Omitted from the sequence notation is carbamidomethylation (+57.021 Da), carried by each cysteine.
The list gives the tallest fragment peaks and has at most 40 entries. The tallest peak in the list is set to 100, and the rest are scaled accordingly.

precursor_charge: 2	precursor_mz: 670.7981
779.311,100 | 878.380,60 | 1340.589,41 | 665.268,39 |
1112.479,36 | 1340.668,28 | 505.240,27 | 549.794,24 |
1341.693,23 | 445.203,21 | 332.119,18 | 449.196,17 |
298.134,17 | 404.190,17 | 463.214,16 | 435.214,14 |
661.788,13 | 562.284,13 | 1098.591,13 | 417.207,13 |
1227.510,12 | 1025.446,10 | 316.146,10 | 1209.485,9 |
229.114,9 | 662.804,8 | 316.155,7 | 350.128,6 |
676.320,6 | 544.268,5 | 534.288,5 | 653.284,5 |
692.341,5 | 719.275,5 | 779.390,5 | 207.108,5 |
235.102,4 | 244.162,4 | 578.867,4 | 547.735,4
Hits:
* IDSFVNCTCPK (99%)
Molecular formula: C56H89N15O19S2
Calculated mass: 1339.5901 Da
Precursor mass error: -6.3 ppm
Share of listed intensity explained: 73%
Backbone bonds with an ion: 9 of 10
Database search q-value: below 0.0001
Precursor neutral mass: 1339.582 Da
Stretches of unproven order: P10-K11
Peak labels: b2 at 229.114, y2 at 244.162, b3-18 at 298.134, b3 at 316.146, y3 at 404.190, b4-18 at 445.203, internal DSFV at 449.196, b4 at 463.214, y4 at 505.240, a5 at 534.288, b5-18 at 544.268, y9-18^2 at 547.735, b5 at 562.284, p-18^2 at 661.788, y5 at 665.268, b6 at 676.320, y6 at 779.311, y7 at 878.380, y8 at 1025.446, y9 at 1112.479, y10-18 at 1209.485, y10 at 1227.510, p at 1340.589

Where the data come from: The digesting enzyme was trypsin.